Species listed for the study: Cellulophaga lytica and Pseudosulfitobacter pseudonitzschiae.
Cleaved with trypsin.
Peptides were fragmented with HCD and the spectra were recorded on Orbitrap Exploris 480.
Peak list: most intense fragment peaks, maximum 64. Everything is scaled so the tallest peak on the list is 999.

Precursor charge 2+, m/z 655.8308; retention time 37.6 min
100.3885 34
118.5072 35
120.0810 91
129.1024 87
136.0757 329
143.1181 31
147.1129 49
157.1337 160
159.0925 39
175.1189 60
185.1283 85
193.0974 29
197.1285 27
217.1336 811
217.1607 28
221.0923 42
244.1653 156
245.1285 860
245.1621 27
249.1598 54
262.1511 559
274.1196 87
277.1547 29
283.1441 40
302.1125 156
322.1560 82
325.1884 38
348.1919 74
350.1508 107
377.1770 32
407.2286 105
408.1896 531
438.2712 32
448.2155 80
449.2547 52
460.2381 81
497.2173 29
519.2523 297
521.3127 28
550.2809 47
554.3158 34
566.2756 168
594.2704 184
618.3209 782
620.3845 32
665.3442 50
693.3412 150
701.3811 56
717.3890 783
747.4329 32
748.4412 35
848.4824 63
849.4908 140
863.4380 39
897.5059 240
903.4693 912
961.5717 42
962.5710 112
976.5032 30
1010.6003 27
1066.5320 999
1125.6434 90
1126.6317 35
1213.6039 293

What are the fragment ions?
y1 +R (175.1189), y2 +S (262.1511), y3 +D (377.1770), y4 +A (448.2155), y5 +A (519.2523), y6 +V (618.3209), y7 +V (717.3890), y8 +W (903.4693), y9 +Y (1066.5320), y10 +F (1213.6039), b2 +PF (245.1285), b3 +Y (408.1896), b4 +W (594.2704), b5 +V (693.3412), b7 +VA (863.4380), a2 (217.1336), a4 (566.2756), a5 (665.3442), int(YW-CO) (322.1560), int(YW) (350.1508), int(FYW) (497.2173), immonium F (120.0810), immonium Y (136.0757), immonium W (159.0925)

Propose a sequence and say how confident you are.
PFYWVVAADSR
Match confidence: 0.99
Next best: -

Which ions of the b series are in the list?
b2, b3, b4, b5 and b7.

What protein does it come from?
Small ribosomal subunit protein bS16 (rpsP, F0RAW8, Cellulophaga lytica), residues 16 to 26.